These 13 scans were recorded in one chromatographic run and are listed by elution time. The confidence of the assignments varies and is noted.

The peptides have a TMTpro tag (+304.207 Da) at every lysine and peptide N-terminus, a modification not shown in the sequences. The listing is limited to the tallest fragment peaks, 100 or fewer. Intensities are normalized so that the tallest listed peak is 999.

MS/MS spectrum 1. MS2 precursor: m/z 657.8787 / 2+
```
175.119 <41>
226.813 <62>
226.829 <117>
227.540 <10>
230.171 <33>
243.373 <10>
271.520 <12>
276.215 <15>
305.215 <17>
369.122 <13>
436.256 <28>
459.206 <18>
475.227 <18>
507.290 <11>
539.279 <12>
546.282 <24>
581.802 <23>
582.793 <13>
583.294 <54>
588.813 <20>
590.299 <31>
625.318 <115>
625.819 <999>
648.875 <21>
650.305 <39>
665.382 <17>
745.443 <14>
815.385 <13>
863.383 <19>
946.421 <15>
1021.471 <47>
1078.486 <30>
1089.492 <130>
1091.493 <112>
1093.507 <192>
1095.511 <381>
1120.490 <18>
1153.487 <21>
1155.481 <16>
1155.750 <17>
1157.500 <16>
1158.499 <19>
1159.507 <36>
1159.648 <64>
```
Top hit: unknown

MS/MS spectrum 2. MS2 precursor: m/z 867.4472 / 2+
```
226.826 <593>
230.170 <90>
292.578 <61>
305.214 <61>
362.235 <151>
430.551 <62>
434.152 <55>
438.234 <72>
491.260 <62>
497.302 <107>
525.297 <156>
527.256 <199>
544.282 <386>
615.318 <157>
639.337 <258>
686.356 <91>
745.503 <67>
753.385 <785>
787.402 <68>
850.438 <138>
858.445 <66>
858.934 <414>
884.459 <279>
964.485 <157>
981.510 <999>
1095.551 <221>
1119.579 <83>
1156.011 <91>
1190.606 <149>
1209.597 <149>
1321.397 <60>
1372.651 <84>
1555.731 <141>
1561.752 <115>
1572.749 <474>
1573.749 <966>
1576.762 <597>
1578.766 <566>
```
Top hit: no reliable match

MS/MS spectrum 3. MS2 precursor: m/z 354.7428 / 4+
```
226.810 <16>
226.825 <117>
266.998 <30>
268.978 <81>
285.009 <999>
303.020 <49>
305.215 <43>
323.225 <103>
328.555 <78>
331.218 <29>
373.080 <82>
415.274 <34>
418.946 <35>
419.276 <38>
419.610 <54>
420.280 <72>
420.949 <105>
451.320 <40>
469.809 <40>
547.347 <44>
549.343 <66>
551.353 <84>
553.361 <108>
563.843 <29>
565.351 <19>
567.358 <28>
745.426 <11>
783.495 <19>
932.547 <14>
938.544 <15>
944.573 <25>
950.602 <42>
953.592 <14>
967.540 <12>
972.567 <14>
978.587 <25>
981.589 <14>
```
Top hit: no peptide assigned

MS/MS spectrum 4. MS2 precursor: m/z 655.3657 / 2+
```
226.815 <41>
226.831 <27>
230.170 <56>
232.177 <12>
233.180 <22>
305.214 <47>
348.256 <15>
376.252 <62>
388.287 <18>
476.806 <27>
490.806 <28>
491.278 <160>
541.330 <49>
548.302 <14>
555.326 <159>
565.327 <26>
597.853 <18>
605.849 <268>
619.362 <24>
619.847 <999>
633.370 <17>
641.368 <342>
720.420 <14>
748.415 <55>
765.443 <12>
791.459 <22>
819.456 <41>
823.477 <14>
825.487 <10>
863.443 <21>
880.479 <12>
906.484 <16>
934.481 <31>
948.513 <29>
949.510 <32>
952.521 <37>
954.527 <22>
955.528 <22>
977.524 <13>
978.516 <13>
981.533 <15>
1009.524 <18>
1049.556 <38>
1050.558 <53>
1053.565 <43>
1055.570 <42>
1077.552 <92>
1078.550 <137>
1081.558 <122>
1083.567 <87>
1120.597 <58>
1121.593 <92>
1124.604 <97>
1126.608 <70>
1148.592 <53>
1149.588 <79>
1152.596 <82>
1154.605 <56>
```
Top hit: unassigned

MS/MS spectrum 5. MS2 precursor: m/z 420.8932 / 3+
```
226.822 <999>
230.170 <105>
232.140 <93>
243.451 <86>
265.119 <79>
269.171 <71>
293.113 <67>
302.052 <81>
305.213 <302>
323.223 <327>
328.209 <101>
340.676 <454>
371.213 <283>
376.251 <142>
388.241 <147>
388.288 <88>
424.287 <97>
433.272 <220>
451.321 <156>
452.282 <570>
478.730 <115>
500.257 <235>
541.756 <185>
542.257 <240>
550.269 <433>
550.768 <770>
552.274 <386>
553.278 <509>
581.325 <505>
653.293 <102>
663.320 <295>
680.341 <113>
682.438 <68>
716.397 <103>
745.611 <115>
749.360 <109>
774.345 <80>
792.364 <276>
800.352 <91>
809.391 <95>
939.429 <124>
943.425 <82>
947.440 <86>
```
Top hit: FEYEGRR, very weak
Labelled peaks: whole tag (305.213), y5^2 (340.676), y3-NH3 (371.213), y3 (388.241), a1 (424.287), b1 (452.282), y4-NH3 (500.257), b2 (581.325), y5-NH3 (663.320), y5 (680.341), a3 (716.397), y6-NH3 (792.364), y6 (809.391)

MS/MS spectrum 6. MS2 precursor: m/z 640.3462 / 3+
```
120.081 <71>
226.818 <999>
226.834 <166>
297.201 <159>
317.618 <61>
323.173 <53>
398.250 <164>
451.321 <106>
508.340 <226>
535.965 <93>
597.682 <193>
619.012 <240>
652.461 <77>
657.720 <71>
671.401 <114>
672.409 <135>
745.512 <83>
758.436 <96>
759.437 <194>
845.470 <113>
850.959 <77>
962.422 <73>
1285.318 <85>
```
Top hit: no peptide assigned

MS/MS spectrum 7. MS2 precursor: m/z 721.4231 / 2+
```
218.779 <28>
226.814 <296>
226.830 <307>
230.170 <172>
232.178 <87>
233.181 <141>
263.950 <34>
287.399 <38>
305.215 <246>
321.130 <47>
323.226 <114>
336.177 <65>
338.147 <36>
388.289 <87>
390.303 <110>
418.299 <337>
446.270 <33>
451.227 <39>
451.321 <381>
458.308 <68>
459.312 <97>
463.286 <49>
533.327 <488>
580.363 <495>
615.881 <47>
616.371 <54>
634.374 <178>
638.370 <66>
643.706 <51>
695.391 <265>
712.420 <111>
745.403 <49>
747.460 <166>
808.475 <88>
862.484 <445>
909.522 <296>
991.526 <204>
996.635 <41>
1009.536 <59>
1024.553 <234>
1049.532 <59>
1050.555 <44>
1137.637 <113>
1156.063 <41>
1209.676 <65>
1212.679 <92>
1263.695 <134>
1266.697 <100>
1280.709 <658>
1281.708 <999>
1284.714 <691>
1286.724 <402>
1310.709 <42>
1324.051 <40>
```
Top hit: LDTLDEK, strong
Labelled peaks: whole tag (305.215), a1 (390.303), b1 (418.299), y1 (451.321), b2 (533.327), y2 (580.363), b3 (634.374), y3 (695.391), parent-H2O^2 (712.420), b4 (747.460), y4 (808.475), b5 (862.484), y5 (909.522), b6 (991.526), y6 (1024.553)

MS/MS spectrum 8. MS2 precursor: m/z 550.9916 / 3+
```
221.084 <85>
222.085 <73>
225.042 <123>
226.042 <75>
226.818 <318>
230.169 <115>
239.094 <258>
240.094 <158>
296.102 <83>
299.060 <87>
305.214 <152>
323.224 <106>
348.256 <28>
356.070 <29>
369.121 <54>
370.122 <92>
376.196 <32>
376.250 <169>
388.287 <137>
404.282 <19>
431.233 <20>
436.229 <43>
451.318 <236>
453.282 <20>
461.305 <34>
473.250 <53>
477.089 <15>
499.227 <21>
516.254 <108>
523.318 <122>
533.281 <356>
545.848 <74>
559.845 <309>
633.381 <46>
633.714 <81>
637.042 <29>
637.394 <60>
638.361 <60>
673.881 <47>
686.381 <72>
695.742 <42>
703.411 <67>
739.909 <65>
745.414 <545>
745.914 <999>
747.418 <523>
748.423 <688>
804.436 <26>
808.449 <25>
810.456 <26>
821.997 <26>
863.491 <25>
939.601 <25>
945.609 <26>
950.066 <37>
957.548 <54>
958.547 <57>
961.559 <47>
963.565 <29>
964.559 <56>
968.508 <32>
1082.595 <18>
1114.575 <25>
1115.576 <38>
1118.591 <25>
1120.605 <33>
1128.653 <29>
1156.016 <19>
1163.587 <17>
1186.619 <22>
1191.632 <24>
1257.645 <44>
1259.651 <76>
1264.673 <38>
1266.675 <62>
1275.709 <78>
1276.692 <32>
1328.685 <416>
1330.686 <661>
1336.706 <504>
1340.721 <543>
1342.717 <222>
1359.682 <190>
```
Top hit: AFYKPFGGR, moderate
Labelled peaks: whole tag (305.214), a1 (348.256), b1 (376.250), y4 (436.229), y5-NH3 (516.254), b2 (523.318), y5 (533.281), b4^2 (559.845), y8^2 (638.361), b3 (686.381), y7 (1128.653), y8 (1275.709)

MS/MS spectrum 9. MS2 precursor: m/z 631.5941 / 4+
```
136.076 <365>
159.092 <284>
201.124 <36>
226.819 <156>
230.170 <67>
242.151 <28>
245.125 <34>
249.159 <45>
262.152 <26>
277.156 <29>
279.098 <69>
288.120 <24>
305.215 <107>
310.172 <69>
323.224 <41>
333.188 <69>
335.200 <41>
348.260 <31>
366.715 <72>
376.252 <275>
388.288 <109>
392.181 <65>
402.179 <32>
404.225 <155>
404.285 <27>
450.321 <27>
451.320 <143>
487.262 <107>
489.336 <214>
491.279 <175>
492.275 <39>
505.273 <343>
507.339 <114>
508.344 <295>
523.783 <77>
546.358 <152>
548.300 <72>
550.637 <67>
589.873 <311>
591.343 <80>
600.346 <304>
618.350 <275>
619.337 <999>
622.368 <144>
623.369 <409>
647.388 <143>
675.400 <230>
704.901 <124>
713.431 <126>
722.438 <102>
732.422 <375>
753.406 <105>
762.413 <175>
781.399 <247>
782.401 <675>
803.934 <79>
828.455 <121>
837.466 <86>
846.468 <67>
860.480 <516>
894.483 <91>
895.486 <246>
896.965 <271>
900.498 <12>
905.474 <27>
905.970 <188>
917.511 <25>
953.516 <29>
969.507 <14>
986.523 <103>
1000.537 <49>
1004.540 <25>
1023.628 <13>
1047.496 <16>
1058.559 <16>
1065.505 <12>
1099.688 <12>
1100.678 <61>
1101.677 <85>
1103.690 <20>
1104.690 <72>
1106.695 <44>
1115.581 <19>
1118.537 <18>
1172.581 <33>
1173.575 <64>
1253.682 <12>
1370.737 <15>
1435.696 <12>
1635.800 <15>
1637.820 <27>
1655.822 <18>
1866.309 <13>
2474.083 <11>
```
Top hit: unknown

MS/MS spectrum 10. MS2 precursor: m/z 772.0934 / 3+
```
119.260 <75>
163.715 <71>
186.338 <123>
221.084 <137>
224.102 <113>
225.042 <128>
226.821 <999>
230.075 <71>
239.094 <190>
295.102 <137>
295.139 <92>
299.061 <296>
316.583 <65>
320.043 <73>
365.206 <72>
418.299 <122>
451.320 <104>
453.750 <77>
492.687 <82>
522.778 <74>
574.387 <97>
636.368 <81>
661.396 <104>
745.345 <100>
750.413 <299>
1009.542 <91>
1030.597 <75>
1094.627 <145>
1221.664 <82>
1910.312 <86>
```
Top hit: no reliable match

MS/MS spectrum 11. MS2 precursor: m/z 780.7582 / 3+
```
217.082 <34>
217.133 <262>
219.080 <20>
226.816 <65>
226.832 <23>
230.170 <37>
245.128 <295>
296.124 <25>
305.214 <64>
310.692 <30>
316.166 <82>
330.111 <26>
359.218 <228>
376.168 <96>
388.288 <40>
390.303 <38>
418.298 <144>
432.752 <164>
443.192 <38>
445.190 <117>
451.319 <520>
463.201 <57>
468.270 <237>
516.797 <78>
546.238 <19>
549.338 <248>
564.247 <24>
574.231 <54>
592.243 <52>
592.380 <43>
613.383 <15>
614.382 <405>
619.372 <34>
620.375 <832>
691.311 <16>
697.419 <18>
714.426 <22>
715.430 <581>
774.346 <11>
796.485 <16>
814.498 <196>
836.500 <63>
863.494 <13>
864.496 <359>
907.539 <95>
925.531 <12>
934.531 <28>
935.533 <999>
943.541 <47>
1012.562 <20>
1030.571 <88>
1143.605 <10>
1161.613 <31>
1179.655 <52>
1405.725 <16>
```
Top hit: LMAPFAPFMSEVTYK, very strong
Labelled peaks: internal SE (217.082), internal PF-CO (217.133), internal MS (219.080), internal PF (245.128), whole tag (305.214), internal APF (316.166), internal PFM (376.168), a1 (390.303), b1 (418.298), y1 (451.319), internal PFMS (463.201), b2 (549.338), internal PFMSE (592.243), a3 (592.380), y2 (614.382), b3 (620.375), internal PFMSEV (691.311), y3-H2O (697.419), y3 (715.430), y4-H2O (796.485), y4 (814.498), a5 (836.500), b5 (864.496), a6 (907.539), y5-H2O (925.531), b6 (935.533), y5 (943.541), y6-H2O (1012.562), y6 (1030.571), y7-H2O (1143.605), y7 (1161.613), b8 (1179.655), y9 (1405.725)

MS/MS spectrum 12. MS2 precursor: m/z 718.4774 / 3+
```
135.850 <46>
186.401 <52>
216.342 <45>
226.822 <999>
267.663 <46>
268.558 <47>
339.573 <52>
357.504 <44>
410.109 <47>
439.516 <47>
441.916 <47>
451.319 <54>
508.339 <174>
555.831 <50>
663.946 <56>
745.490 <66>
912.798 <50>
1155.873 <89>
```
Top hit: no peptide assigned

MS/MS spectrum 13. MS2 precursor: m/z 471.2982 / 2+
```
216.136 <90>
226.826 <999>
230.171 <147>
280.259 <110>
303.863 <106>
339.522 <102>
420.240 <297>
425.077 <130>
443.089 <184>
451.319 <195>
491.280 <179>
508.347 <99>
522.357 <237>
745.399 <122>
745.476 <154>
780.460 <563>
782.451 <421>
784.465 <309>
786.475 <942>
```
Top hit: none found

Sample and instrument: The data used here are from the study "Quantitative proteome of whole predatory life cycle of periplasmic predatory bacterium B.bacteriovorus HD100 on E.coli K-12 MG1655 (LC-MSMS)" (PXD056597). Species of origin: Bdellovibrio bacteriovorus HD100. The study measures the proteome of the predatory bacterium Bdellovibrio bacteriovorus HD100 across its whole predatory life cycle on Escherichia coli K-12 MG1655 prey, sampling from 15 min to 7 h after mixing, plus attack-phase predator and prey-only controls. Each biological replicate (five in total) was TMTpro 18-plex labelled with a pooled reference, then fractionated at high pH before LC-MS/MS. The protein sample was treated with trypsin for digestion. Instrument for these spectra: Orbitrap Fusion Lumos.